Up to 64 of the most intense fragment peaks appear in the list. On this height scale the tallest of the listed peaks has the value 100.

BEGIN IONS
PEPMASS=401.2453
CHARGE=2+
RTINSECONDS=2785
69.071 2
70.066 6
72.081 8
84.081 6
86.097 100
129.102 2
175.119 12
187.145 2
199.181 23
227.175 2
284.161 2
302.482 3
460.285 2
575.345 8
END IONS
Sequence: ILDIATR 45%; LLDIATR 45%
Measured neutral mass: 800.476 Da
Matched peaks for the first candidate:
* 86.10 = Imm-L/I
* 175.12 = y1
* 199.18 = a2
* 227.18 = b2
* 460.29 = y4

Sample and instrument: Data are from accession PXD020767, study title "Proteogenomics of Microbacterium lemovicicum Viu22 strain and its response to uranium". organism=Microbacterium sp. LEw-1055. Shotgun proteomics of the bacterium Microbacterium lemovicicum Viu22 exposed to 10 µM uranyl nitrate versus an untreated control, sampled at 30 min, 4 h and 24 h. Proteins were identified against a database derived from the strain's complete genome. Recorded for this sample: strain: Viu22. Cleavage enzyme: trypsin. Mass spectrometer: Q Exactive HF.